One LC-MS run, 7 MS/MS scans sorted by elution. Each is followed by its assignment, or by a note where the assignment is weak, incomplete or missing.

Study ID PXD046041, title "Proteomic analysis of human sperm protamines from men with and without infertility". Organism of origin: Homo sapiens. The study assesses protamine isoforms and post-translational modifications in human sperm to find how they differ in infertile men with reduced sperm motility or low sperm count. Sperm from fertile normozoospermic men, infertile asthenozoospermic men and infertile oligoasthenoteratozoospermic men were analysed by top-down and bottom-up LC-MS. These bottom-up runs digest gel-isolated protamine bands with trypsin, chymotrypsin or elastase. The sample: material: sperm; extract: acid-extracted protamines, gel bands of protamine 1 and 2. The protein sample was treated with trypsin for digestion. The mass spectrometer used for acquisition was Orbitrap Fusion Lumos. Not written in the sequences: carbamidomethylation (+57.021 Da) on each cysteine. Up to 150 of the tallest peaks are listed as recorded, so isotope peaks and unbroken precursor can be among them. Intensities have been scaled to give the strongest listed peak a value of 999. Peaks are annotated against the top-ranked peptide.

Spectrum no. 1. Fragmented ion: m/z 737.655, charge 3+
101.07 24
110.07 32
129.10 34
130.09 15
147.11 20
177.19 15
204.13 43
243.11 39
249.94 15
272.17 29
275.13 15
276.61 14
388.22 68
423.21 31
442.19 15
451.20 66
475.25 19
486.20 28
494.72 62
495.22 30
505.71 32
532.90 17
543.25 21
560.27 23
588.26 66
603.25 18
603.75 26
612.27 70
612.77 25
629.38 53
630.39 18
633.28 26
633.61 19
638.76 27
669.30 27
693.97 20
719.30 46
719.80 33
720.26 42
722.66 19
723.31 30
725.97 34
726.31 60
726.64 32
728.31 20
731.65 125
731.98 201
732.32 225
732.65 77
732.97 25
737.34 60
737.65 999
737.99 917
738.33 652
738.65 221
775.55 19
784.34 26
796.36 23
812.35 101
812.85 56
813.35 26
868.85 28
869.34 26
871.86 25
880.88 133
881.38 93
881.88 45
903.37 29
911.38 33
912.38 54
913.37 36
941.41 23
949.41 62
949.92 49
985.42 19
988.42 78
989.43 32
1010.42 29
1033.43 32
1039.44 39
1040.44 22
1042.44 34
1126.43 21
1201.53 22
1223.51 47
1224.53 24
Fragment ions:
147.11 → y(1) +K
204.13 → y(2) +G
388.22 → y(4) +PS
475.25 → y(5) +S
911.38 → y(9)
1039.44 → y(10) +Q
1223.51 → y(12) +PS
612.27 → y(12)^2+
669.30 → y(13)^2+ +N
812.35 → y(16)^2+ +GTQ
880.88 → y(17)^2+ +H
949.41 → y(18)^2+ +H
243.11 → b(3) +GGQ
451.20 → b(5) +AH
588.26 → b(6) +H
988.42 → b(10)
494.72 → b(10)^2+
543.25 → b(11)^2+ +P
719.30 → b(14)^2+ +SQD(+21.98)
868.85 → b(17)^2+ +QGN
912.38 → b(18)^2+ +S
129.10 → y(1)-H2O
130.09 → y(1)-NH3
603.25 → y(12)-H2O^2+
603.75 → y(12)-NH3^2+
871.86 → y(17)-H2O^2+
728.31 → b(8)-H2O
486.20 → b(10)-NH3^2+
903.37 → b(18)-H2O^2+
423.21 → a(5)
560.27 → a(6)
731.65 → parent-H2O^3+
731.98 → parent-NH3^3+
737.65 → parent^3+
101.07 → imm(Q)
110.07 → imm(H)
495.22 → b(10)^2+ isotope
612.77 → y(12)^2+ isotope
719.80 → b(14)^2+ isotope
732.32 → parent-NH3^3+ isotope
732.65 → parent-NH3^3+ 2nd isotope
732.97 → parent-NH3^3+ 3rd isotope
737.99 → parent^3+ isotope
738.33 → parent^3+ 2nd isotope
812.85 → y(16)^2+ isotope
813.35 → y(16)^2+ 2nd isotope
869.34 → b(17)^2+ isotope
881.38 → y(17)^2+ isotope
881.88 → y(17)^2+ 2nd isotope
949.92 → y(18)^2+ isotope
989.43 → b(10) isotope
1040.44 → y(10) isotope
First choice: GGQAHHGTQNPSQDQGNSPSGK, carrying a sodium ion in place of a proton (+21.982 Da) at an undetermined site [probable]
Protein: Semenogelin-2 (SEMG2, Q02383)

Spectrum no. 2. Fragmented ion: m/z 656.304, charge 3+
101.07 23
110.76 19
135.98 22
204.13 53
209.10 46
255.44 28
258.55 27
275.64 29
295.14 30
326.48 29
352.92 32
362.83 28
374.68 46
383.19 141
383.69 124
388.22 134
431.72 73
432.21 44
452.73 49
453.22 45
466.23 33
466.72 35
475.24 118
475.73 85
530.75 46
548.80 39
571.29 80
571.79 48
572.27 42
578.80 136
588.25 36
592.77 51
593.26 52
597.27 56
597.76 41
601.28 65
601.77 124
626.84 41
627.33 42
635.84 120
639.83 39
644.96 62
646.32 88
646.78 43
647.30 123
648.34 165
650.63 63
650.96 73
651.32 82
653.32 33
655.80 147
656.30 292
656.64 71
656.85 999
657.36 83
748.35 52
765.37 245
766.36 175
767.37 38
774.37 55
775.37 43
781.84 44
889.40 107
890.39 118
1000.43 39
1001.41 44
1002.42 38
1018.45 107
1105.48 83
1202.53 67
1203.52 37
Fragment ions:
204.13 → y(2) +GK
388.22 → y(4) +PS
475.24 → y(5) +S
646.32 → y(7) +GN
774.37 → y(8) +Q
889.40 → y(9) +D
1018.45 → y(10) +Q(+0.98)
1105.48 → y(11) +S
1202.53 → y(12) +P
601.77 → y(12)^2+
209.10 → b(2) +AH
765.37 → b(7)
383.19 → b(7)^2+
431.72 → b(8)^2+ +P
597.27 → b(11)^2+ +SQ(+0.98)D
571.29 → y(6)-H2O
572.27 → y(6)-NH3
1000.43 → y(10)-H2O
1001.41 → y(10)-NH3
592.77 → y(12)-H2O^2+
593.26 → y(12)-NH3^2+
748.35 → b(7)-NH3
374.68 → b(7)-NH3^2+
466.23 → b(9)-H2O^2+
466.72 → b(9)-NH3^2+
530.75 → b(10)-H2O^2+
588.25 → b(11)-H2O^2+
781.84 → b(15)-NH3^2+
650.63 → parent-NH3^3+
656.30 → parent^3+
101.07 → imm(Q)
650.96 → parent-NH3^3+ isotope
656.64 → parent^3+ isotope
1002.42 → y(10)-NH3 isotope
1203.52 → y(12) isotope
First choice: AHRGTQNPSQ(+0.98)DQGNSPSGK [likely]

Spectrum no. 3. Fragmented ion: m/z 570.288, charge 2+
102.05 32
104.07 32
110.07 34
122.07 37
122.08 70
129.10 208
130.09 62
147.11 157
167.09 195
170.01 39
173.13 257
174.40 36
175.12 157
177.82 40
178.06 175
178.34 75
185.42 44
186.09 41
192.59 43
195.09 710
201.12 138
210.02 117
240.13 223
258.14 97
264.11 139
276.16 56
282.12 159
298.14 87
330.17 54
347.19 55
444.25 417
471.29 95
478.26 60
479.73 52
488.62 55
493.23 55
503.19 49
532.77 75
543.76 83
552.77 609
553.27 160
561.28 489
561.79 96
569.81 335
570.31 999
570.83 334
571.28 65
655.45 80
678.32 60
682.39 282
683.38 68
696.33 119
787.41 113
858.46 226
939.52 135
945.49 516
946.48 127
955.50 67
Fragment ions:
147.11 → y(1) +K
276.16 → y(2) +E
347.19 → y(3) +A
444.25 → y(4) +P
787.41 → y(7) +TQ(+0.98)L
858.46 → y(8) +A
945.49 → y(9) +S
195.09 → b(2) +GH
282.12 → b(3) +S
696.33 → b(7)
129.10 → y(1)-H2O
130.09 → y(1)-NH3
258.14 → y(2)-H2O
330.17 → y(3)-NH3
532.77 → y(10)-H2O^2+
264.11 → b(3)-H2O
678.32 → b(7)-H2O
167.09 → a(2)
561.28 → parent-H2O^2+
298.14 → internal-PAE
102.05 → imm(E)
110.07 → imm(H)
561.79 → parent-H2O^2+ isotope
946.48 → y(9) isotope
First choice: GHSATQ(+0.98)LPAEK [probable]
Protein: Testis-specific H1 histone (H1-7, Q75WM6)

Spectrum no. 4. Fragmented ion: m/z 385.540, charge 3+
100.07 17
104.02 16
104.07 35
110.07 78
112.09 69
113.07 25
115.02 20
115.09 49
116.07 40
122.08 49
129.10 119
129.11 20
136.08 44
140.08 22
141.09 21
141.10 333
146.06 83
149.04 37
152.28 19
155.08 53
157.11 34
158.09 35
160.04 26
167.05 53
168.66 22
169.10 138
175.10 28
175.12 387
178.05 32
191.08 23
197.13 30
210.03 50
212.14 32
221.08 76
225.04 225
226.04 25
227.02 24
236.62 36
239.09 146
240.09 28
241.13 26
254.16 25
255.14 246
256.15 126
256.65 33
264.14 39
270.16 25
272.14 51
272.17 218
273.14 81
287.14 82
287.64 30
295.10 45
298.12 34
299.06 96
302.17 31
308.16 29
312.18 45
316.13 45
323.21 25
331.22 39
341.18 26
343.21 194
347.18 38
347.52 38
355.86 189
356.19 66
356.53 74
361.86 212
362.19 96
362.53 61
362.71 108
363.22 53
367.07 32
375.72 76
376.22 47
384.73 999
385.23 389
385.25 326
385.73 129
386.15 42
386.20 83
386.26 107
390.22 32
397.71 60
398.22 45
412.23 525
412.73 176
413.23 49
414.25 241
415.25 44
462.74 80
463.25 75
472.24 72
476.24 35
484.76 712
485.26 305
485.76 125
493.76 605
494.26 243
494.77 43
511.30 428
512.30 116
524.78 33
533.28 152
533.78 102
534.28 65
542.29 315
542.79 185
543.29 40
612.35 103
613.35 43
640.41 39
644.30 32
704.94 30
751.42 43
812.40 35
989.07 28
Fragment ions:
175.12 → y(1) +R
272.17 → y(2) +P
343.21 → y(3) +A
414.25 → y(4) +A
511.30 → y(5) +P
256.15 → y(5)^2+
612.35 → y(6) +T
493.76 → y(8)^2+ +W(+31.99)R
542.29 → y(9)^2+ +P
361.86 → y(9)^3+
169.10 → b(2) +AP
272.14 → b(4)^2+ +W(+31.99)R
812.40 → b(7) +TPA
157.11 → y(1)-H2O
158.09 → y(1)-NH3
255.14 → y(2)-NH3
751.42 → y(7)-NH3
375.72 → y(7)-H2O^2+
484.76 → y(8)-H2O^2+
533.28 → y(9)-H2O^2+
141.10 → a(2)
316.13 → internal-PW(+31.99)
341.18 → internal-TPAA
112.09 → imm(R-NH3)
256.65 → y(5)^2+ isotope
362.19 → y(9)^3+ isotope
362.53 → y(9)^3+ 2nd isotope
376.22 → y(7)-H2O^2+ isotope
415.25 → y(4) isotope
485.26 → y(8)-H2O^2+ isotope
485.76 → y(8)-H2O^2+ 2nd isotope
494.26 → y(8)^2+ isotope
494.77 → y(8)^2+ 2nd isotope
512.30 → y(5) isotope
533.78 → y(9)-H2O^2+ isotope
534.28 → y(9)-H2O^2+ 2nd isotope
542.79 → y(9)^2+ isotope
543.29 → y(9)^2+ 2nd isotope
613.35 → y(6) isotope
First choice: APW(+31.99)RTPAAPR [probable]
Protein: Testis-specific H1 histone (H1-7, Q75WM6)

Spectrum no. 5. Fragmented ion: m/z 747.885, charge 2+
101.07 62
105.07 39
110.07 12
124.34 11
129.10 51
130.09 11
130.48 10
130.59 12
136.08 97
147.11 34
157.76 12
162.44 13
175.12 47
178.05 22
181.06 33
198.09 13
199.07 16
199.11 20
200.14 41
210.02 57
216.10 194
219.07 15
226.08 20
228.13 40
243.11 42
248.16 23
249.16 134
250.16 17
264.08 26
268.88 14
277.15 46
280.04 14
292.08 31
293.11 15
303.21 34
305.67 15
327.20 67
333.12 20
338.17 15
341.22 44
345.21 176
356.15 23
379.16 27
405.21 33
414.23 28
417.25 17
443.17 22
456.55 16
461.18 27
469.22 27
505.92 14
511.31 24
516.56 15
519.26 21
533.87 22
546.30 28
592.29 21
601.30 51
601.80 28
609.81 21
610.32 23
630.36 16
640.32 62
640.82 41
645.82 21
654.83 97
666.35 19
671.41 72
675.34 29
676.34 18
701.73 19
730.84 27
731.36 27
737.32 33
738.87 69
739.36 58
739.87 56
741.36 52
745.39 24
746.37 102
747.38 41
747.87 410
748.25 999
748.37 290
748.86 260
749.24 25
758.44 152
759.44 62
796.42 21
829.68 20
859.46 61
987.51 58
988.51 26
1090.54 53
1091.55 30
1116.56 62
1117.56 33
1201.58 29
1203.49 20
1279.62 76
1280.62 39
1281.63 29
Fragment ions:
147.11 → y(1) +K
248.16 → y(2) +T
345.21 → y(3) +P
671.41 → y(6) +PTK
758.44 → y(7) +S
1090.54 → y(9) +NW(+31.99)
609.81 → y(10)^2+ +Q
666.35 → y(11)^2+ +L
277.15 → b(2) +YL
405.21 → b(3) +Q
519.26 → b(4) +N
737.32 → b(5) +W(+31.99)
129.10 → y(1)-H2O
130.09 → y(1)-NH3
327.20 → y(3)-H2O
1201.58 → y(10)-NH3
601.30 → y(10)-NH3^2+
249.16 → a(2)
738.87 → parent-H2O^2+
739.36 → parent-NH3^2+
414.23 → internal-SPTK
461.18 → internal-QNW(+31.99)
101.07 → imm(Q)
136.08 → imm(Y)
250.16 → a(2) isotope
601.80 → y(10)-NH3^2+ isotope
610.32 → y(10)^2+ isotope
759.44 → y(7) isotope
1091.55 → y(9) isotope
First choice: YLQNW(+31.99)SPTKPTK [probable]
Protein: Protein Flattop (CFAP126, Q5VTH2)

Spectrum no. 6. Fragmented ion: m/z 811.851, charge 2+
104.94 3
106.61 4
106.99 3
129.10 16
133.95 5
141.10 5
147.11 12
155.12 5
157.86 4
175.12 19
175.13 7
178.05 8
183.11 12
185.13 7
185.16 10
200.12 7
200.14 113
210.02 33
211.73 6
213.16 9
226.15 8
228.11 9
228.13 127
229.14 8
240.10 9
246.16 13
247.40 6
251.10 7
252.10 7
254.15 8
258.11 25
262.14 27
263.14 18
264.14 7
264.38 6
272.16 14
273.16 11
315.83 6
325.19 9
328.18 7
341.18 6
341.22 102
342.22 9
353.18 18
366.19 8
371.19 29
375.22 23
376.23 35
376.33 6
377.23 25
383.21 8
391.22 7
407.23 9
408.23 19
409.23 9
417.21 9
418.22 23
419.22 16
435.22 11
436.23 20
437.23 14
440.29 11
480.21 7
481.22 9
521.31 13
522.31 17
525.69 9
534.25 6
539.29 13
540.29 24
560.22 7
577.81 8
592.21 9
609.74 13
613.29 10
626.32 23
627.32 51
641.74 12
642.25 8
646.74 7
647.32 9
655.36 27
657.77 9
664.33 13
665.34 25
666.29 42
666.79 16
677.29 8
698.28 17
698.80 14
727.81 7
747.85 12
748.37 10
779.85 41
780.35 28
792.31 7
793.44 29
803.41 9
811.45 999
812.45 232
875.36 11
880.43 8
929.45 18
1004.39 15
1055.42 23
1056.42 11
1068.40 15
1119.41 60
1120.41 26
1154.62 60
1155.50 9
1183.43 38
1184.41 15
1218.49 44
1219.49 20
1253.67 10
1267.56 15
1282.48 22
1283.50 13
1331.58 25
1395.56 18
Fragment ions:
175.12 → y(1) +R
246.16 → y(2) +A
383.21 → y(3) +H
677.29 → y(5) +M(+31.99)M
792.31 → y(6) +D
1068.40 → y(8) +EM(+15.99)
1183.43 → y(9) +D
592.21 → y(9)^2+
1282.48 → y(10) +V
641.74 → y(10)^2+
1395.56 → y(11) +L
698.28 → y(11)^2+
228.13 → b(2) +NI
341.22 → b(3) +L
440.29 → b(4) +V
366.19 → y(3)-NH3
1004.39 → y(8)-CH4SO
525.69 → y(8)-H2O^2+
1119.41 → y(9)-CH4SO
1218.49 → y(10)-CH4SO
609.74 → y(10)-CH4SO^2+
1331.58 → y(11)-CH4SO
666.29 → y(11)-CH4SO^2+
200.14 → a(2)
779.85 → parent-CH4SO^2+
328.18 → internal-LVD
229.14 → b(2) isotope
342.22 → b(3) isotope
642.25 → y(10)^2+ isotope
666.79 → y(11)-CH4SO^2+ isotope
780.35 → parent-CH4SO^2+ isotope
1120.41 → y(9)-CH4SO isotope
1219.49 → y(10)-CH4SO isotope
First choice: NILVDEM(+15.99)DM(+31.99)MHAR [possible]; or NILVDEM(+15.99)DMM(+31.99)HAR [possible]
Protein: IQ domain-containing protein N (IQCN, Q9H0B3)

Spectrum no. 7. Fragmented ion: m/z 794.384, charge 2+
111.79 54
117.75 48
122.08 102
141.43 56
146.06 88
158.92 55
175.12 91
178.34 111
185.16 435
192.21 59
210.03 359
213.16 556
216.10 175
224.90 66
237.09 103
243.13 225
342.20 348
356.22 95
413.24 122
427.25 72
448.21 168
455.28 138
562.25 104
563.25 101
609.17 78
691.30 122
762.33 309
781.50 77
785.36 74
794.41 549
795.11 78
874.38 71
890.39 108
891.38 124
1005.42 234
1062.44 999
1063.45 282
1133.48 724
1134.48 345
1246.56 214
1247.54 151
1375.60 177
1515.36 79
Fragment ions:
175.12 → y(1) +R
448.21 → y(4) +SGE
691.30 → y(6) +QN(+0.98)
762.33 → y(7) +A
891.38 → y(8) +E
1005.42 → y(9) +N
1062.44 → y(10) +G
1133.48 → y(11) +A
1246.56 → y(12) +L
1375.60 → y(13) +E
213.16 → b(2) +VL
342.20 → b(3) +E
455.28 → b(4) +L
185.16 → a(2)
243.13 → internal-LE
356.22 → internal-LEL
427.25 → internal-LELA
1063.45 → y(10) isotope
1134.48 → y(11) isotope
First choice: VLELAGNEAQN(+0.98)SGER [possible]; or VLELAGNEAQ(+0.98)NSGER [possible]
Protein: Histone H2A-Bbd type 2/3 (H2AB2, P0C5Z0)